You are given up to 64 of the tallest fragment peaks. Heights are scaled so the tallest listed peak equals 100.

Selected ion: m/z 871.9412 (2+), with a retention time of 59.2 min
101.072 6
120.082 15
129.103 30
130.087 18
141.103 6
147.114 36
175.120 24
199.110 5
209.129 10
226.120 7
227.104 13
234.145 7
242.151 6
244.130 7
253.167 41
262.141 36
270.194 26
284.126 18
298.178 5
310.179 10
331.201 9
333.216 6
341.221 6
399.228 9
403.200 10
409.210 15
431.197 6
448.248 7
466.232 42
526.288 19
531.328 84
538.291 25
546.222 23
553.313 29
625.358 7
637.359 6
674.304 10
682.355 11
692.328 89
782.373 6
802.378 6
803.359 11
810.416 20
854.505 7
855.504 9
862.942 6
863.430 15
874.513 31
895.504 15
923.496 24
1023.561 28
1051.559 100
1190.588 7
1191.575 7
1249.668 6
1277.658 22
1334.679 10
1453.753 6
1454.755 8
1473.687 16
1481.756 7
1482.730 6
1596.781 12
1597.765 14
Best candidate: LRPADEQLQPEGFDK [99%]
Modifications: none; Precursor mass error: +2.5 ppm; Share of listed intensity explained: 72%; Bond coverage: 10 of 14; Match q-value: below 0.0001; Protein: Ion-transporting P-type ATPase (SPF1, Q59Q34); Residues: 320-334; Measured neutral mass: 1741.868 Da
Fragment matches:
m/z 101.072: imm Q
m/z 120.082: imm F
m/z 129.103: y1-H2O
m/z 130.087: y1-NH3
m/z 147.114: y1
m/z 199.110: PE-CO internal
m/z 226.120: QP internal
m/z 227.104: PE internal
m/z 242.151: QL internal
m/z 244.130: y2-H2O
m/z 253.167: b2-NH3
m/z 262.141: y2
m/z 270.194: b2
m/z 284.126: PAD internal
m/z 409.210: y3
m/z 431.197: PEGF internal
m/z 466.232: y4
m/z 526.288: b9++
m/z 546.222: PEGFD internal
m/z 553.313: b5
m/z 682.355: b6
m/z 692.328: y6
m/z 802.378: y7-H2O
m/z 803.359: y7-NH3
m/z 810.416: b7
m/z 862.942: prec-H2O++
m/z 863.430: prec-NH3++
m/z 895.504: a8
m/z 923.496: b8
m/z 1023.561: a9
m/z 1051.559: b9
m/z 1190.588: y10
m/z 1249.668: a11
m/z 1277.658: b11
m/z 1334.679: b12
m/z 1453.753: a13
m/z 1454.755: a13 isotope
m/z 1473.687: y13
m/z 1481.756: b13
m/z 1596.781: b14

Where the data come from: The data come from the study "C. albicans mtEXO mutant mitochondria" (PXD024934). Biological source: Candida albicans. Recorded for this sample: material: isolated mitochondria; extract: FASP trypsin digest. The protein sample was treated with trypsin for digestion. Fragmentation by HCD; spectra measured on LTQ Orbitrap Elite.